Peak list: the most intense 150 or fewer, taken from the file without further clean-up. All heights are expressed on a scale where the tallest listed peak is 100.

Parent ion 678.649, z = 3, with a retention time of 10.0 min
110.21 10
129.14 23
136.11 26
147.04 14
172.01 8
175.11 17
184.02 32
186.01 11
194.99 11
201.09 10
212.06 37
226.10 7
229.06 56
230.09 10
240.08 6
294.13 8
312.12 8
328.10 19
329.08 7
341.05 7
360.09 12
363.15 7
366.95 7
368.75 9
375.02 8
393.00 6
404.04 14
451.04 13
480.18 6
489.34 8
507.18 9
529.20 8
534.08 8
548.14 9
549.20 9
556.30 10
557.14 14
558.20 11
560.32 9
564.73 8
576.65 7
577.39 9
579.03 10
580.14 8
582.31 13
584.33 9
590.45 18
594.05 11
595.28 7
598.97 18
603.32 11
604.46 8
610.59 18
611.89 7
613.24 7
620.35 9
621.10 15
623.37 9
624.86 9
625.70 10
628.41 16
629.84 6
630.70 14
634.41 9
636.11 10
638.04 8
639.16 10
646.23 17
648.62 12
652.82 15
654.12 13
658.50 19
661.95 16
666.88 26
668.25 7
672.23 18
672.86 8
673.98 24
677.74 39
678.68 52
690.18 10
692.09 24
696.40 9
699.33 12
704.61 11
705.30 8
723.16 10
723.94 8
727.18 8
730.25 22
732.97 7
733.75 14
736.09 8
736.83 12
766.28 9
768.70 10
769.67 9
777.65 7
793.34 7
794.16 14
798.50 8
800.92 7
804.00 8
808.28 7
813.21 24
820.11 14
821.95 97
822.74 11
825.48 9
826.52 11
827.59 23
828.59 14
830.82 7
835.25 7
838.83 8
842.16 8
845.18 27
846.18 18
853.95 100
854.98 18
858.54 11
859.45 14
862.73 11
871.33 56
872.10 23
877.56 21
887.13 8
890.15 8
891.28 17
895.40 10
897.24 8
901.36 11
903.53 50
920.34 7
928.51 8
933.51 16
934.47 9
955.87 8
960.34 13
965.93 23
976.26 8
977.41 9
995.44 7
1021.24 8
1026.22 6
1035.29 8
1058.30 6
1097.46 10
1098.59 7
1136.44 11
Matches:
  NNVGNRPGQGYGGAANNAM(ox)R	firm
Formula: C80H128N32O29S
Calculated monoisotopic mass: 2032.9246 Da
Cleavages seen: 11 of 19
From protein: U6 snRNA-associated Sm-like protein LSm4 (CG5356, Q9VKW8)
Location: 116-135
Protein's organism: Drosophila melanogaster
Precursor neutral mass: 2032.925 Da
Stretches of unproven order: N5-R6, P7-G8, G10-A14, N17-M19
Peaks accounted for: 853.95 is y17++; 229.06 is b2+; 903.53 is y18++; 212.06 is b2-NH3+; 136.11 is Imm-Y; 692.09 is y6+; 328.10 is b3+ or b6++; 175.11 is y1+; 621.10 is y5+; 960.34 is y19++; 1097.46 is y11+; 201.09 is a2+; 690.18 is y14++; 549.20 is y11++; 825.48 is y16++; 507.18 is y4+; 613.24 is y12++; 920.34 is b9-NH3+; 1098.59 is y11+ M+1

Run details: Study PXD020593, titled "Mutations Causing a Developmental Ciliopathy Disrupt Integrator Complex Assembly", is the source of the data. Species listed for the study: Drosophila melanogaster and Homo sapiens. The protease used was trypsin. These spectra were measured on Orbitrap Fusion. The fragment scans are low resolution (about ±0.5 m/z).